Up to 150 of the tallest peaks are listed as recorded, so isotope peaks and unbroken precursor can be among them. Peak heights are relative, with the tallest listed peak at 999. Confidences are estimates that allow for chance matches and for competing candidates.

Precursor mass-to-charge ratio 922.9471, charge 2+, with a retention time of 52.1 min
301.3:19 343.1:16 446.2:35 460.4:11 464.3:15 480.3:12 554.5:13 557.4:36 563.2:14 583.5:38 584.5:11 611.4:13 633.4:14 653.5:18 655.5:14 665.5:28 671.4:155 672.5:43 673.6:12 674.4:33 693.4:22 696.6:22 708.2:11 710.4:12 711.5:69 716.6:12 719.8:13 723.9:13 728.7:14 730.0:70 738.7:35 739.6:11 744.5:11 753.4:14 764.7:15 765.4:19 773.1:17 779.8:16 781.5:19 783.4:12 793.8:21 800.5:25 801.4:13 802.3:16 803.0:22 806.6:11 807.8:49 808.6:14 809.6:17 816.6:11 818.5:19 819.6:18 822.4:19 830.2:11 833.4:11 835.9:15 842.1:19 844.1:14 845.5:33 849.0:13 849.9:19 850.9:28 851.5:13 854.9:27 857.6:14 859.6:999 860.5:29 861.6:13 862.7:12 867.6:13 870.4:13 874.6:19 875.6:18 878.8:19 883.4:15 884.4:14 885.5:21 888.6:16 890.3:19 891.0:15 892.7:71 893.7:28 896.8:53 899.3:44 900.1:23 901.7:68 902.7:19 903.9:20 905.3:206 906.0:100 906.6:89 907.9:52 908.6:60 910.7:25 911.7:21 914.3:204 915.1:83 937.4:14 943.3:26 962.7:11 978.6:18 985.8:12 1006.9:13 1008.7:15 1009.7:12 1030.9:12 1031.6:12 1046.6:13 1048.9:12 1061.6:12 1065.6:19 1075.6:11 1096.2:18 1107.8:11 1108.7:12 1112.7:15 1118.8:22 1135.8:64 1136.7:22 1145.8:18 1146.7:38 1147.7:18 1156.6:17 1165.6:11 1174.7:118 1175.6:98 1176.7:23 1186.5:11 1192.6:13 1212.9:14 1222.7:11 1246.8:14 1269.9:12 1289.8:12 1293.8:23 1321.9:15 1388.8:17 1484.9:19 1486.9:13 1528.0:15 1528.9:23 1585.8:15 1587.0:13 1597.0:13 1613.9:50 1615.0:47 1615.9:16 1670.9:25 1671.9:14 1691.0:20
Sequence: HYYVFSILEPNVEGR with a sodium ion in place of a proton (+21.982 Da); the site is not settled (fairly high)
Protein: 30S Ribosomal protein S17, putative (Tb09.211.2580, Q38DP8); Protein positions: 158-172; Protein's organism: Trypanosoma brucei; Observed mass: 1843.880 Da
Peak labels:
mz,ion
914.3,precursor-H2O^2+
671.4,y6
1174.7,b9
1175.6,b9 isotope
892.7,b7-H2O
1135.8,y10
1613.9,b13
1615.0,b13 isotope
672.5,y6 isotope
1146.7,a9
557.4,y5-NH3
446.2,b3-H2O
893.7,b7-H2O isotope
910.7,b7
1670.9,b14
1136.7,y10 isotope
1118.8,y10-NH3
1671.9,b14 isotope

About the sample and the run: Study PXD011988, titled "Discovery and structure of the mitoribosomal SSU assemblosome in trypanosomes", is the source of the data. The sample was sourced from Trypanosoma brucei brucei TREU927. Sample conditions: strain: TREU927; material: affinity-purified mitoribosomal small subunit assembly intermediate. Proteins were subjected to digestion with trypsin. The mass spectrometer was LTQ Orbitrap Elite. Fragments were measured at unit resolution, so match them within 0.5 m/z.